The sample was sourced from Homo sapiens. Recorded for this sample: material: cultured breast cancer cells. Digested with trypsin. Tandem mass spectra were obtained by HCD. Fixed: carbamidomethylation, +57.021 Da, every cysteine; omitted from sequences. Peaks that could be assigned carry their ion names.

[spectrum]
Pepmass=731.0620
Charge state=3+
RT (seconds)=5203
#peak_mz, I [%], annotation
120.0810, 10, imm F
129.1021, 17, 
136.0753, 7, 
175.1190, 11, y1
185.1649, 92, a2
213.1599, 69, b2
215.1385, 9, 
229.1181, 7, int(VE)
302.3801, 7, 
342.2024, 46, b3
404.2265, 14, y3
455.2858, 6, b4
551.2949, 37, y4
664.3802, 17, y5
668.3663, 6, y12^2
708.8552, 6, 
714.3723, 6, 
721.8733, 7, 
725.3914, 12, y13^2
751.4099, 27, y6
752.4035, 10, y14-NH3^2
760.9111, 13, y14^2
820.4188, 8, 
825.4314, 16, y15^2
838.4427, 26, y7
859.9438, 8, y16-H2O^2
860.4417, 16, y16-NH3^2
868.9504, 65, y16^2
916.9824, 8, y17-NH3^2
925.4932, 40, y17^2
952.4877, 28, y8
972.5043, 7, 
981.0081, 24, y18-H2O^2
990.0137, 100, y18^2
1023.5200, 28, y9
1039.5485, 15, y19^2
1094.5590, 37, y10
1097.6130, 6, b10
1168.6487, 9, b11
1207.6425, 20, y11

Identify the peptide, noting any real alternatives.
IVELSEANKLAANSSLFTQR
Match confidence: very strong

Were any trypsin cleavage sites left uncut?
1, C-terminal to K9.

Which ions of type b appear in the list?
b2, b3, b4, b10 and b11.

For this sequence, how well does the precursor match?
Error -0.1 ppm vs. calculated m/z 731.0621.

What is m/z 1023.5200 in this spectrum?
m/z 1023.5200 is labelled y9, which refers to the last 9 residues (ANSSLFTQR), charge 1+.